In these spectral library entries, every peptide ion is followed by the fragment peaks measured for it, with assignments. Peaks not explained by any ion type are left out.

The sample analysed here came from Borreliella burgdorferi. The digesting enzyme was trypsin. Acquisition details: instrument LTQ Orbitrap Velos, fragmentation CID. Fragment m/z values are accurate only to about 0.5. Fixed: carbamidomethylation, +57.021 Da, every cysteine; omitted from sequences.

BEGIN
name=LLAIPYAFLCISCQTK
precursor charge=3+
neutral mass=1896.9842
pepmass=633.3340
199.1 63 a2
227.3 70 b2
298.3 65 b3
411.3 177 b4
445.3 139 b8++
501.7 141 b9++
505.2 86 y8++
536.3 213 y4
582.0 74 b10++
614.4 999 y10++
623.3 513 y5
638.6 76 b11++
735.6 213 y12-H2O++
742.5 101 b7
744.6 626 y12++
801.1 86 y13++
827.6 521 y14-H2O++
836.6 647 y14++
876.3 612 b15++
889.4 196 b8
890.5 62 b8 isotope
896.4 200 y7
1002.6 72 b9
1162.7 65 b10
END
Estimated probability: 99%